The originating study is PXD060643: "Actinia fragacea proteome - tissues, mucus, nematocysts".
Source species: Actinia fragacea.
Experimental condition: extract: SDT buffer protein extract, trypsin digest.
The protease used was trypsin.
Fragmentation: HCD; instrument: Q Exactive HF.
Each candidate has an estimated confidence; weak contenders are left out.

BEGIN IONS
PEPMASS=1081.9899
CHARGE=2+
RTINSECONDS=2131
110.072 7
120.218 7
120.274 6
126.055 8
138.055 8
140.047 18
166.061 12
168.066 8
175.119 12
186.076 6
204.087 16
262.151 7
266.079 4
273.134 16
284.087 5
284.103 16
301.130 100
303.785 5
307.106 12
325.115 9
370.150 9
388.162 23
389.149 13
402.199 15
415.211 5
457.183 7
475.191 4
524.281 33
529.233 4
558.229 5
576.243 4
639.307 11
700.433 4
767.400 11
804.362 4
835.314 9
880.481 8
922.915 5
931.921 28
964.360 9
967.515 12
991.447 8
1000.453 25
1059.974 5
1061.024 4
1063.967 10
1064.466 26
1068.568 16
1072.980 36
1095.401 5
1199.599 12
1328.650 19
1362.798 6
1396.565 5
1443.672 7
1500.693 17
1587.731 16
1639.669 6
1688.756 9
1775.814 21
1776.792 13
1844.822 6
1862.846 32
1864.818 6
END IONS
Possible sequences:
1. YHSSTSGDEMTSLKDYVSR: firm, 99%
Elemental formula: C90H139N25O35S
Mass error: +3.1 ppm
Matched intensity: 69%
Bond coverage: 17 of 18
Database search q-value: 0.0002
Observed mass: 2161.965 Da
Order not shown by the fragments: Y16-V17
Peak annotations:
y1 +R: 175.12
y2 +S: 262.15
y4 +YV: 524.28
y5 +D: 639.31
y6 +K: 767.40
y7 +L: 880.48
y8 +S: 967.52
y9 +T: 1068.57
y10 +M: 1199.60
y11 +E: 1328.65
y12 +D: 1443.67
y13 +G: 1500.69
y14 +S: 1587.73
y15 +T: 1688.76
y16 +S: 1775.81
y17 +S: 1862.85
y17++: 931.92
y18++ +H: 1000.45
b2 +YH: 301.13
b3 +S: 388.16
b4 +S: 475.19
b5 +T: 576.24
b8 +SGD: 835.31
b9 +E: 964.36
b10 +M: 1095.40
b13 +TSL: 1396.57
b15 +KD: 1639.67
y17-H2O: 1844.82
y17-H2O++: 922.92
y18-H2O++: 991.45
b3-H2O: 370.15
b4-H2O: 457.18
b5-H2O: 558.23
a2: 273.13
p-H2O++: 1072.98
imm H: 110.07